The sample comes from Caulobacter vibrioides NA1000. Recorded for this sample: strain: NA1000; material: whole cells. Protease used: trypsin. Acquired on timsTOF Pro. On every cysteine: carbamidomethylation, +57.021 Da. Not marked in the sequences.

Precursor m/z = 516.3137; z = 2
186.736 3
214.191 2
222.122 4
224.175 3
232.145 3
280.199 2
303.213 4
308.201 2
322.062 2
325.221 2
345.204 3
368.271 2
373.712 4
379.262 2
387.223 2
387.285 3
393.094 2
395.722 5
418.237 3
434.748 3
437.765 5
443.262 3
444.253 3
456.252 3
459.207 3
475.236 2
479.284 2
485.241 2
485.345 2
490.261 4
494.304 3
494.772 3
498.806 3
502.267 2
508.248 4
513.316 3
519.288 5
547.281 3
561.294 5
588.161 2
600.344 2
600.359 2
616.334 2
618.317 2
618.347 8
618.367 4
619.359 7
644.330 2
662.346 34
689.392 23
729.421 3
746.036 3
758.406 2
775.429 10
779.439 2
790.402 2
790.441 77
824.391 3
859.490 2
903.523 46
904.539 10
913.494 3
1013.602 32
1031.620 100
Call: KITAVTDRK (99%)
Chemical formula: C44H82N14O14 | Calculated monoisotopic mass: 1030.6135 Da | Mass error: -0.6 ppm | Intensity explained: 59% | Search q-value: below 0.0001 | Protein: Ribonuclease E (rne, A0A0H3CAR6) | Species: Caulobacter vibrioides | Observed mass: 1030.613 Da
What each peak is:
  214.191 a2
  224.175 b2-H2O
  303.213 y2
  325.221 b3-H2O
  345.204 y6++
  395.722 y7++
  418.237 y3
  434.748 b8-NH3++
  443.262 b8++
  502.267 y4-NH3
  519.288 y4
  600.344 y5-H2O
  618.347 y5
  689.392 y6
  729.421 b7
  790.441 y7
  903.523 y8
  1031.620 precursor